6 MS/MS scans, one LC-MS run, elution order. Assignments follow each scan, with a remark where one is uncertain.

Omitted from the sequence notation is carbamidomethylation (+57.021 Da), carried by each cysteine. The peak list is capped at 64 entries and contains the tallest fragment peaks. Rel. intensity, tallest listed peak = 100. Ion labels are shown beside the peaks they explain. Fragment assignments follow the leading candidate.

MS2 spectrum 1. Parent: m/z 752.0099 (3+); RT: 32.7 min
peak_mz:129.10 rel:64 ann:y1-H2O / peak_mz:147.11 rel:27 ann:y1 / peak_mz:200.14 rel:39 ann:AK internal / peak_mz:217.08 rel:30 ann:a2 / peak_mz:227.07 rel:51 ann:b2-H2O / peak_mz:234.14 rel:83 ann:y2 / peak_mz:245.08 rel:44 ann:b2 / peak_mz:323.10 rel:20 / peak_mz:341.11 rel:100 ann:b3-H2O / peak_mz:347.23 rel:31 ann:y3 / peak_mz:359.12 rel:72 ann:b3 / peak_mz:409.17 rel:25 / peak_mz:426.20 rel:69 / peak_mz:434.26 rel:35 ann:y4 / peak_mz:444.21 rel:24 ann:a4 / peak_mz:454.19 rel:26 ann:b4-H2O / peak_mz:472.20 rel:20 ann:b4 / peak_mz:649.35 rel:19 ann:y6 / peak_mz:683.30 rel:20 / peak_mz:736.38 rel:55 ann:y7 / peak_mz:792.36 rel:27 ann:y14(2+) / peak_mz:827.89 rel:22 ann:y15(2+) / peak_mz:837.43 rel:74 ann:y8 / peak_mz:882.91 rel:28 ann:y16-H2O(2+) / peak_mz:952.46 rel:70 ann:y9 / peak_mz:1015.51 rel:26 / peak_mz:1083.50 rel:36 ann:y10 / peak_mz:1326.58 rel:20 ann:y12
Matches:
1. EDNIQAKEENMDTSNTSISK (0.99)
Molecular formula: C89H148N26O40S
Share of listed intensity explained: 86%
Taxon: Homo sapiens
Precursor neutral mass: 2253.008 Da
Order not shown by the fragments: E1-D2, K7-E8, E9-N10, N15-T16

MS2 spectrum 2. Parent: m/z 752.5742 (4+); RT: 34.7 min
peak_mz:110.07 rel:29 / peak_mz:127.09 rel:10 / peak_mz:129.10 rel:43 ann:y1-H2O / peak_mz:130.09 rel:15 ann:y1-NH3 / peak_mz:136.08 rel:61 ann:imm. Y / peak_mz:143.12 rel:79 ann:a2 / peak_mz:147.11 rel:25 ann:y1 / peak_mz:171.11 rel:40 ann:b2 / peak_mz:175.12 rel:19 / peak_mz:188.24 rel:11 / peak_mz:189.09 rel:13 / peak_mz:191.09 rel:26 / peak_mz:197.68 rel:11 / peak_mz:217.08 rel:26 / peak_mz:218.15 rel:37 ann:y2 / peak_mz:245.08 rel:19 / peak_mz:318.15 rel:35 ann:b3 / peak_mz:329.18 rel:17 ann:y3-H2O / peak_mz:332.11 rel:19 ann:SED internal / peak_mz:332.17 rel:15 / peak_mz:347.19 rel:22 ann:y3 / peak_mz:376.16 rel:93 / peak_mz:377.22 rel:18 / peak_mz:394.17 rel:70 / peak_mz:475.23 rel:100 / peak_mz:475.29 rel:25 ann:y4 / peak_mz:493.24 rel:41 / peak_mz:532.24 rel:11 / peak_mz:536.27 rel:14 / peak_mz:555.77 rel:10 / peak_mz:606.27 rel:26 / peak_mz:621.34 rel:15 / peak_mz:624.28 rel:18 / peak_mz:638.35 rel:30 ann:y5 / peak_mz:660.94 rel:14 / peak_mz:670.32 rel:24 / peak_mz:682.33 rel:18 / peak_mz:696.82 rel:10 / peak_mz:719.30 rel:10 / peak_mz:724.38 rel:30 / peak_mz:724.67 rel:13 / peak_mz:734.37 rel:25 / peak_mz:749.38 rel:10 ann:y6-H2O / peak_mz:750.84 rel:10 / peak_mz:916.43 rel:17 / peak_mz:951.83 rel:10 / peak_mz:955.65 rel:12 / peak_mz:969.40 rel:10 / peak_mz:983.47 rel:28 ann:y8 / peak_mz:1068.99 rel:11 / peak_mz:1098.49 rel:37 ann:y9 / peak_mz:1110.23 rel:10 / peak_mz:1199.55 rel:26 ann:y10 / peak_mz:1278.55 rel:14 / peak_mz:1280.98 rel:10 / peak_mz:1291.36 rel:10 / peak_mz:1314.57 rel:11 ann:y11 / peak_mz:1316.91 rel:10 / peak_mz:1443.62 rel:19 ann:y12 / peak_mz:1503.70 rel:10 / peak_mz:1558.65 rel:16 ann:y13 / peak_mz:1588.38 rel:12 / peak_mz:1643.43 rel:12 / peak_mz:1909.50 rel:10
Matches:
1. GLM(+15.99)AGGRPEGQYSEDEDTDTDEYKEAK (0.99)
Molecular formula: C123H187N33O53S
Share of listed intensity explained: 40%
Taxon: Homo sapiens
Precursor neutral mass: 3006.268 Da
Order not shown by the fragments: G1-L2, A4-E14, T20-E22

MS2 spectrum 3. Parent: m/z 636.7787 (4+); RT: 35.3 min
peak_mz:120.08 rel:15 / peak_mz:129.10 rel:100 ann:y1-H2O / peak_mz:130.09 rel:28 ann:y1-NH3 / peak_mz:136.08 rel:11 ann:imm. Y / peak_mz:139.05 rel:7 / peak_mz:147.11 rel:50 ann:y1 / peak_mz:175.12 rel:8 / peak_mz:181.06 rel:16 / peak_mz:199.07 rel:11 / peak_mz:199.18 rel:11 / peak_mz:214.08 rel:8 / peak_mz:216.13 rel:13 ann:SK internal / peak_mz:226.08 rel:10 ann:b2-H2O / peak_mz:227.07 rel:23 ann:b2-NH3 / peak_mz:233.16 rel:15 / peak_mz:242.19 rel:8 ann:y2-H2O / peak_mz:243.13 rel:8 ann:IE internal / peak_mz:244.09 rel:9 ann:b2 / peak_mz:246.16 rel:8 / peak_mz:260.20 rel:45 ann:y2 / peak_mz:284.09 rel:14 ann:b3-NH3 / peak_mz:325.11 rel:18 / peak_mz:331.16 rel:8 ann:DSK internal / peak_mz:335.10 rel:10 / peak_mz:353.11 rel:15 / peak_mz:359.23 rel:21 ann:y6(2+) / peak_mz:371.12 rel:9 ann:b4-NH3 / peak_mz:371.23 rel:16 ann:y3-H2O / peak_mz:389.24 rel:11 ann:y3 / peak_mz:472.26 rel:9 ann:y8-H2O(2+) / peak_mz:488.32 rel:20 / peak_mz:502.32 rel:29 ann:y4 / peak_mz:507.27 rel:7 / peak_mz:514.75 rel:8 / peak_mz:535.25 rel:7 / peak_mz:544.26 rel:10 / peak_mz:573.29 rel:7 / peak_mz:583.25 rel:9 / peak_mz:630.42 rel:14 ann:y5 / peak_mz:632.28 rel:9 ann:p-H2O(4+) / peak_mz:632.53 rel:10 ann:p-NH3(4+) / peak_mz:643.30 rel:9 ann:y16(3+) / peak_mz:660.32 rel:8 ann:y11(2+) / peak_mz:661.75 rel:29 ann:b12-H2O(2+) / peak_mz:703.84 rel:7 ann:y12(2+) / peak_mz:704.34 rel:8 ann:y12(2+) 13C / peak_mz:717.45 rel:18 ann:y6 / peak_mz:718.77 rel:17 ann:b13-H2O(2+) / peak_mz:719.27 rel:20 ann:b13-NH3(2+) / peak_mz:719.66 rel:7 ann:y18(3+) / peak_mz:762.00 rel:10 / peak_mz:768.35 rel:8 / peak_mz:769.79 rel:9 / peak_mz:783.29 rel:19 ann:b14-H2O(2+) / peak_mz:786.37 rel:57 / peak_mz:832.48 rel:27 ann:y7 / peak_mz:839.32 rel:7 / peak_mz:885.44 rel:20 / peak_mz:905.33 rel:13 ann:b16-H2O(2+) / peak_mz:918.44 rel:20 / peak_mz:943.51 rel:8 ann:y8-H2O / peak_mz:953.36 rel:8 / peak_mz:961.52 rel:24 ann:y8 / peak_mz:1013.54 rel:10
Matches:
1. QN(+0.98)GSNDSDRYSDNEEDSKIELK (0.98)
Molecular formula: C101H158N30O47
Share of listed intensity explained: 65%
Taxon: Homo sapiens
Precursor neutral mass: 2543.086 Da
Order not shown by the fragments: Q1-N2, G3-S4, N5-D6, S7-Y10, D12-E14

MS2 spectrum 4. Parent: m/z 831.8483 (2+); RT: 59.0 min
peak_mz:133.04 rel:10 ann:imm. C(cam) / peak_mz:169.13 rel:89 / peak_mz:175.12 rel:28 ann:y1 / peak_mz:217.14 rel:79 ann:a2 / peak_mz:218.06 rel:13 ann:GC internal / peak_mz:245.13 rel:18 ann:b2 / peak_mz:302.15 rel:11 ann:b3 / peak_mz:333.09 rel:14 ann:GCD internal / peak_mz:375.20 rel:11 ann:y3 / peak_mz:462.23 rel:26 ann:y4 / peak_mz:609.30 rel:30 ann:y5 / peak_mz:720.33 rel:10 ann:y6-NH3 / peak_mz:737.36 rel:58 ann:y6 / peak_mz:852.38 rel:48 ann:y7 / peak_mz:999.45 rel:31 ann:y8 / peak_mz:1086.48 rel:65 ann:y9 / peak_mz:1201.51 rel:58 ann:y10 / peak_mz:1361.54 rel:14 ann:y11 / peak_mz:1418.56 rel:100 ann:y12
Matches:
1. LMGCDSFDQFSAER (0.99)
Molecular formula: C69H103N19O25S2
Share of listed intensity explained: 88%
Taxon: Homo sapiens
Precursor neutral mass: 1661.682 Da
Order not shown by the fragments: L1-M2, A12-E13

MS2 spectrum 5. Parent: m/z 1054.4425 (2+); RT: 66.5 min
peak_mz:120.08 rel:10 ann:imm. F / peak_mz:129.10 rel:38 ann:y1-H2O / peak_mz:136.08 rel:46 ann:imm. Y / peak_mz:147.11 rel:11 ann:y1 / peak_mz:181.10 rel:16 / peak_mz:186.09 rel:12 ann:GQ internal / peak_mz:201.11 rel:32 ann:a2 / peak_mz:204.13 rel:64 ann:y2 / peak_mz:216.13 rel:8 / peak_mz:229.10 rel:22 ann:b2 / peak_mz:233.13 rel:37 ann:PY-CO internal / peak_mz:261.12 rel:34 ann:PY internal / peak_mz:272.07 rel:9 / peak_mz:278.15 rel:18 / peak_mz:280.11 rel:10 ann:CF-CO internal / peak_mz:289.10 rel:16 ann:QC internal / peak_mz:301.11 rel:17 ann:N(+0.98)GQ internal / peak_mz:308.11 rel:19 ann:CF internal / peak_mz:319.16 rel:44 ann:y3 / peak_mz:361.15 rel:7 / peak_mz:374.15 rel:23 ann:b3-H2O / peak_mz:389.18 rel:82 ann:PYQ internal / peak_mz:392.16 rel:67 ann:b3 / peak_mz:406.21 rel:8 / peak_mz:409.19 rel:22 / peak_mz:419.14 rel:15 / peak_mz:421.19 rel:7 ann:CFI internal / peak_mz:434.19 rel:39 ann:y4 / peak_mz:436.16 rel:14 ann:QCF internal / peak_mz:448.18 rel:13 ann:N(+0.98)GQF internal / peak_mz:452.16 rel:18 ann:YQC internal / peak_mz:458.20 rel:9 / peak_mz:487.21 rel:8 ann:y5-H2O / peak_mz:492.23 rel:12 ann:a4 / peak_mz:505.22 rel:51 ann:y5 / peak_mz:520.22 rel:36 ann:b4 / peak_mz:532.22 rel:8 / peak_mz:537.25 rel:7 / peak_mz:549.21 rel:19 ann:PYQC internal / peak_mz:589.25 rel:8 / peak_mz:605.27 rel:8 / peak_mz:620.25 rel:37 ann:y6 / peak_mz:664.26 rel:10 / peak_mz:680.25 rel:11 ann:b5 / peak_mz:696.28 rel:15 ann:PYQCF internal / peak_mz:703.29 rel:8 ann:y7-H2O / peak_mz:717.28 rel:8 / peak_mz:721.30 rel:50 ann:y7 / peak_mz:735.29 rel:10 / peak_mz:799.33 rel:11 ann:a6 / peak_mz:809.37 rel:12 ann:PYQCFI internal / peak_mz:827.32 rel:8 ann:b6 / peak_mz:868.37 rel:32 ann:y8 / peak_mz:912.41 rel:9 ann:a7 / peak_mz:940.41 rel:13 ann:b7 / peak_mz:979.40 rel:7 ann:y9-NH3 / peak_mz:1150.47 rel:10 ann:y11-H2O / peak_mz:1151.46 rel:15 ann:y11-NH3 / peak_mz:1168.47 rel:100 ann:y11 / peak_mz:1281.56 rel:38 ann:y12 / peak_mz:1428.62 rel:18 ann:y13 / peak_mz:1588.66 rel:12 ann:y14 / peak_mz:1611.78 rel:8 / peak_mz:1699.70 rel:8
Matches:
1. MPYQCFIN(+0.98)GQFTDADDGK (0.70)
2. MPYQCFINGQ(+0.98)FTDADDGK (0.25)
Localization is not certain.
Taxon: Homo sapiens
Precursor neutral mass: 2106.870 Da

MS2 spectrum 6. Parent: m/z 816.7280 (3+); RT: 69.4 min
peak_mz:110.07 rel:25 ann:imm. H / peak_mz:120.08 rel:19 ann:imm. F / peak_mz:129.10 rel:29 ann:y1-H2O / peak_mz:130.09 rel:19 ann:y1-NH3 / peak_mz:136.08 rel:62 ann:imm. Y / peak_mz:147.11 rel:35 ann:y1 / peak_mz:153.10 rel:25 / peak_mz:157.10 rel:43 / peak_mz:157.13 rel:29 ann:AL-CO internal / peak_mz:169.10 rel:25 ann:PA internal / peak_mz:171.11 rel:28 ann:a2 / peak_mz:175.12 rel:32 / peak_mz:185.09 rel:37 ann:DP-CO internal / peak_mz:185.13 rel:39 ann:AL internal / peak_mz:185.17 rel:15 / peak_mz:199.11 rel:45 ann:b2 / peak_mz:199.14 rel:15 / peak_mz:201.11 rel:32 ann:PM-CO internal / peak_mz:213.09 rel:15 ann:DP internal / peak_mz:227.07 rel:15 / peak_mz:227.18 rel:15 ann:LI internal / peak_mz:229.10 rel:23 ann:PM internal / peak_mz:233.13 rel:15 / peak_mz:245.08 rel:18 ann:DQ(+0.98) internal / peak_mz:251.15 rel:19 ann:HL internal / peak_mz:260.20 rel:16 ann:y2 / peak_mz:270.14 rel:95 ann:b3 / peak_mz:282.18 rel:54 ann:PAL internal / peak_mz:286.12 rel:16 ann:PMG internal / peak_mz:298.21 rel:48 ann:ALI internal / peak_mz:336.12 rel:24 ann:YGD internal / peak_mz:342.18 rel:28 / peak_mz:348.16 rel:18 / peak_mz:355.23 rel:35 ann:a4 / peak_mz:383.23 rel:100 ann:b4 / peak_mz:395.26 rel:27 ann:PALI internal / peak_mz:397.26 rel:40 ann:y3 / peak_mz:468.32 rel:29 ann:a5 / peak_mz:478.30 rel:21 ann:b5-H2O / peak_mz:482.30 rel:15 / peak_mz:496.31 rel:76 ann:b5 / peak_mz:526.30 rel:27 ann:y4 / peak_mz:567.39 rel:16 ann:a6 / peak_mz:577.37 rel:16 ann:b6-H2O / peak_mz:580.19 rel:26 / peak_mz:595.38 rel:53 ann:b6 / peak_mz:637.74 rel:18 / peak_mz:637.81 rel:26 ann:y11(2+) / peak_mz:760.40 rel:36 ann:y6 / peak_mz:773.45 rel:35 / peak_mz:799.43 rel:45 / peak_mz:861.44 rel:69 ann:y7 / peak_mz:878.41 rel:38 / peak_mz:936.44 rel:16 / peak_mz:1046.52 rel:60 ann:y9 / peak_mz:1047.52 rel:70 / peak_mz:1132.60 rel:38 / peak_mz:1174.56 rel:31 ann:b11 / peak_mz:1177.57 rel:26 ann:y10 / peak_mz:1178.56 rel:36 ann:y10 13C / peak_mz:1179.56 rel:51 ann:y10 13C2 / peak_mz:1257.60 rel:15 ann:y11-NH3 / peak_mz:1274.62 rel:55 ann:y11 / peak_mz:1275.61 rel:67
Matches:
1. TPALIVYGDQ(+0.98)DPMGQTSFEHLK (0.95)
Molecular formula: C109H166N26O36S
Share of listed intensity explained: 74%
Taxon: Homo sapiens
Precursor neutral mass: 2447.162 Da
Order not shown by the fragments: T1-P2, Y7-D11, G14-Q15, S17-F18

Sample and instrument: The biological source of the sample is Homo sapiens. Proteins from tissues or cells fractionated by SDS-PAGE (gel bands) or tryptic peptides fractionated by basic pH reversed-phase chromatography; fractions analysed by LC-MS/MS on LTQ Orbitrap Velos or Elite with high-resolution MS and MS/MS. The sample: clinical group: histologically normal; time: adult; material: pancreas; extract: basic reversed-phase peptide fractionation; method: basic reversed-phase fractionation, LTQ Orbitrap Elite; fraction: 11. Proteolysis was carried out with trypsin. Ions fragmented via HCD.